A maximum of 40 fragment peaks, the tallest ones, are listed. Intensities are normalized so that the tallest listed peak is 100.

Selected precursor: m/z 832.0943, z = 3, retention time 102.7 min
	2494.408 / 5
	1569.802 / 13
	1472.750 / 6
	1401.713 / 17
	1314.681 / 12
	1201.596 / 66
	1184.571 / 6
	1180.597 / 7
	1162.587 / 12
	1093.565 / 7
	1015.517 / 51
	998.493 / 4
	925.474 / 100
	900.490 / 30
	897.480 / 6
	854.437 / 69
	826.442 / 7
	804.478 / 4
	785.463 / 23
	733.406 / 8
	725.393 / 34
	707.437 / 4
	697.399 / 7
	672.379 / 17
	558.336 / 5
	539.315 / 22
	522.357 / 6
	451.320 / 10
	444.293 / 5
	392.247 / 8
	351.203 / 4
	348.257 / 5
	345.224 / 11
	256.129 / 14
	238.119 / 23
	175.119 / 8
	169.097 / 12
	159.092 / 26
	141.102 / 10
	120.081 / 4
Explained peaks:
y1: 175.119
y3: 345.224
y4: 444.293
y5: 558.336
y6: 672.379
y7: 785.463
y8: 900.490
y9: 1015.517
y10: 1201.596
y11: 1314.681
y12: 1401.713
y13: 1472.750
y14: 1569.802
b1: 392.247
b2: 539.315
b3: 725.393
b4: 854.437
b5: 925.474
b7: 1093.565
b8: 1180.597
y9-17: 998.493
y10-17: 1184.571
b8-18: 1162.587
a3: 697.399
a4: 826.442
a5: 897.480
internal AP-28: 141.102
internal AP: 169.097
internal PAS-18: 238.119
internal PAS: 256.129
imm F: 120.081
imm W: 159.092
Sequence: [TMTpro]-SFWEAPASLWDDINNVGLR
Match confidence: very strong, 99%
Mods: a TMTpro tag on the N-terminus
Theoretical neutral mass: 2493.2613 Da
Intensity explained: 93%
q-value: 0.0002
Species: Rattus norvegicus
Observed mass: 2493.261 Da
Order not fixed by the main ion series: G17-L18

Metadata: The analysed material came from Rattus norvegicus. Conditions of this sample: material: hippocampus; time: aged (70 weeks old at start); tmt mix: ethanol gavage and water gavage rats; fraction: 8. Digestion of the proteins employed trypsin. Instrument used: Q Exactive HF.